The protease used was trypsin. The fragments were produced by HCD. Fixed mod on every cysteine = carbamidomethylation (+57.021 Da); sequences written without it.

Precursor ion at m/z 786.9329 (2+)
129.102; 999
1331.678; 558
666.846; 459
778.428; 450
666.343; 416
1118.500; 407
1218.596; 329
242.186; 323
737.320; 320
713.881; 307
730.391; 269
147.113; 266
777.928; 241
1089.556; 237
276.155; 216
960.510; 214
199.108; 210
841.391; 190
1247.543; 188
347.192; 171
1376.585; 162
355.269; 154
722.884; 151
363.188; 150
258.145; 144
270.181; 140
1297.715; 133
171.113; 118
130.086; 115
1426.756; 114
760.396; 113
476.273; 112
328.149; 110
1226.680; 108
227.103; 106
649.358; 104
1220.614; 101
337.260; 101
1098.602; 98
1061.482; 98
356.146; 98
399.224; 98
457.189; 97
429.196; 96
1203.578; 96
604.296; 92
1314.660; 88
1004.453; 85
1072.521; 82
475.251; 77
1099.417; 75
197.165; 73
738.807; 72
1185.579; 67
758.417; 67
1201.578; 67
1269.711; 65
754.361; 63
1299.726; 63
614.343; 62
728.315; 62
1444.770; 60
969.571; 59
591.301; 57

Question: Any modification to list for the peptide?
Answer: No modification to report.

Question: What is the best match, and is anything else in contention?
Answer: LKLEESLREQAEK
Probability: 99%

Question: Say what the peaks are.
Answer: y1-H2O+ = 129.102, y1-NH3+ = 130.086, y1+ = 147.113, b2+ = 242.186, y2-H2O+ = 258.145, y2+ = 276.155, b3-H2O+ = 337.260, y3+ = 347.192, b3+ = 355.269, y4+ = 475.251, y5+ = 604.296, b11++ = 649.358, y11++ = 666.343, y11++ iso1 = 666.846, b12++ = 713.881, y12++ = 730.391, y6+ = 760.396, p-H2O++ = 777.928, p-NH3++ = 778.428, y8+ = 960.510, b8+ = 969.571, y9-NH3+ = 1072.521, y9+ = 1089.556, y10-NH3+ = 1201.578, y10+ = 1218.596, b10+ = 1226.680, a11+ = 1269.711, b11+ = 1297.715, y11-NH3+ = 1314.660, y11+ = 1331.678, b12+ = 1426.756

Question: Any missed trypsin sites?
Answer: missed=2; after K2 and R8.

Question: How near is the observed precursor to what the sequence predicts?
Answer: The deviation from the calculated m/z of 786.9332 is -0.4 ppm.

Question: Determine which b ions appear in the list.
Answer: b2, b3, b8, b10, b11 and b12.

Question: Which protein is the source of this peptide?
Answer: ATP-sensitive inward rectifier potassium channel 10 (KCNJ10, P78508), residues 355 to 367.